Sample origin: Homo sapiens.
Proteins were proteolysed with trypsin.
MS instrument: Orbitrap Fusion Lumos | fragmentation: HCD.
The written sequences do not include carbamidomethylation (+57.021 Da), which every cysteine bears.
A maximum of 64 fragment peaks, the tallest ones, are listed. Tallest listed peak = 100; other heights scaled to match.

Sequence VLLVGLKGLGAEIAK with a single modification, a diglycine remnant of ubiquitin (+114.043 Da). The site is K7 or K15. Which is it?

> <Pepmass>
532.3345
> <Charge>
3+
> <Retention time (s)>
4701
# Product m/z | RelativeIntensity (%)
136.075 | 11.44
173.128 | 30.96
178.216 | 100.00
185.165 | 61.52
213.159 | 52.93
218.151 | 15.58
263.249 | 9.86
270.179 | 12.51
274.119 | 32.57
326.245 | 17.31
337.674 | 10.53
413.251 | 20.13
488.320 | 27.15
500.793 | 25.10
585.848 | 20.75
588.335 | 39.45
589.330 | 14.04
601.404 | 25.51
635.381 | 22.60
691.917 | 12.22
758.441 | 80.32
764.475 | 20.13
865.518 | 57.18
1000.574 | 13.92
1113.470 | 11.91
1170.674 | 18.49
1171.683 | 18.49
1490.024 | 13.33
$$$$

The site is K7, that is, VLLVGLK[GG]GLGAEIAK. A fit to y2 at 218.151, y6 at 588.335 and y8 at 758.441 is obtained with K7 and not with K15.

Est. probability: 99%
Peak labels:
a2 185.165
b2 213.159
y2 218.151
internal LVG 270.179
b3 326.245
internal GLK[GG] 413.251
y9 2+ 500.793
y11 2+ 585.848
y6 588.335
y12 2+ 635.381
y13 2+ 691.917
y8 758.441
y9 1000.574
y11 1170.674
y11 isotope 1171.683